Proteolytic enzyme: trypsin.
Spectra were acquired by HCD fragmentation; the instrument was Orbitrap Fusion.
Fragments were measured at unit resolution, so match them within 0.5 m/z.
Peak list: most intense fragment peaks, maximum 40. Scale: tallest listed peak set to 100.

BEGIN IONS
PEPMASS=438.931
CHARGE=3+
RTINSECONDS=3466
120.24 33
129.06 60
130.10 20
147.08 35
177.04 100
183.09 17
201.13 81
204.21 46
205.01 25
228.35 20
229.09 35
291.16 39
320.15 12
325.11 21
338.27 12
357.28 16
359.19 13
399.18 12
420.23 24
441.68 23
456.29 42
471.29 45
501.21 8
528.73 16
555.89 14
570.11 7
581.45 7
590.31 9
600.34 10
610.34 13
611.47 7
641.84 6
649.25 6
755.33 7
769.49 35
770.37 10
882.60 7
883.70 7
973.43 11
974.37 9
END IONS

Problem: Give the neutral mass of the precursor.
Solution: 1313.771 Da, i.e. (m/z − 1.00728) × 3.

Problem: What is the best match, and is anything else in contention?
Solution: GFDILGLKPVQK
Probability correct: 99%

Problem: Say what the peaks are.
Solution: 147.08 = y1 +K; 471.29 = y4 +PVQ; 769.49 = y7 +GLK; 882.60 = y8 +L; 441.68 = y8^2; 555.89 = y10^2 +DI; 420.23 = y11^3 +F; 320.15 = b3 +GFD; 359.19 = b7^2; 129.06 = y1-H2O; 581.45 = y5-H2O; 177.04 = a2; 120.24 = immonium F; 770.37 = y7+i

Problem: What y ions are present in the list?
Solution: y1, y4, y7, y8, y10 and y11.

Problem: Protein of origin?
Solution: Arginine--tRNA ligase, cytoplasmic (rars1.S, A0A1L8GVE9), residues 648 to 659 (not unique: other genes encoding it, 1).

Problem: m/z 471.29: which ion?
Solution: m/z 471.29: y4, the last 4 residues (PVQK), charge 1+.

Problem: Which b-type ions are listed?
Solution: b3 and b7.